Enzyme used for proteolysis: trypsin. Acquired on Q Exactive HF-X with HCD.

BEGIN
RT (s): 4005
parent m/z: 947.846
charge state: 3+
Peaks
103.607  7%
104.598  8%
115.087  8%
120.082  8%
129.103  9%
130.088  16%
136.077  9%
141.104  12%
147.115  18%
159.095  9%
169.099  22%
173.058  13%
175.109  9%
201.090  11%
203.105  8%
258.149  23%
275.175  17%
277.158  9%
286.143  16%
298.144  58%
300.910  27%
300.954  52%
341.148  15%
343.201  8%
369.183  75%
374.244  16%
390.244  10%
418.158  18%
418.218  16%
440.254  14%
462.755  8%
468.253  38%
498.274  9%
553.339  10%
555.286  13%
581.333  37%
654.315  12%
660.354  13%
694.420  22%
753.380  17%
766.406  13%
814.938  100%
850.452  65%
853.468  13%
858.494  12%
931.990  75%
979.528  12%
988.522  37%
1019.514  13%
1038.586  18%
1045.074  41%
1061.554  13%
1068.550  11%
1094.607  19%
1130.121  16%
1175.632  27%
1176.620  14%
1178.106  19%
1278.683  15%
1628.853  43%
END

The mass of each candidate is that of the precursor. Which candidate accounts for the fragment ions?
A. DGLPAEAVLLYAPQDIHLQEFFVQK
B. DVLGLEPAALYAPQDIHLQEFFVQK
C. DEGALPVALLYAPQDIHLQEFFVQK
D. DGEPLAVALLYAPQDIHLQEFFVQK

A (DGLPAEAVLLYAPQDIHLQEFFVQK).

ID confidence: firm, 99%
Ions assigned: 814.938 y13++; 931.990 y15++; 369.183 int PAEA; 850.452 y14++; 298.144 int PAE; 1628.853 y13+; 1045.074 y17++; 468.253 int PAEAV; 988.522 y16++; 581.333 int PAEAVL; 1175.632 y9+; 258.149 a3+; 169.099 int PA; 1094.607 y18++; 147.115 y1+; 1038.586 y8+; 275.175 y2+; 753.380 b8+; 374.244 y3+; 286.143 b3+; 130.088 y1-NH3+; 1130.121 y19++; 1278.683 y22++; 341.148 int PQD; 173.058 b2+; 766.406 y12++; 979.528 y16-H2O++; 654.315 b7+; 141.104 int PA-CO; 201.090 int AE; 390.244 int LLY; 129.103 y1-H2O+; 277.158 int LY; 136.077 imm(Y); 120.082 imm(F)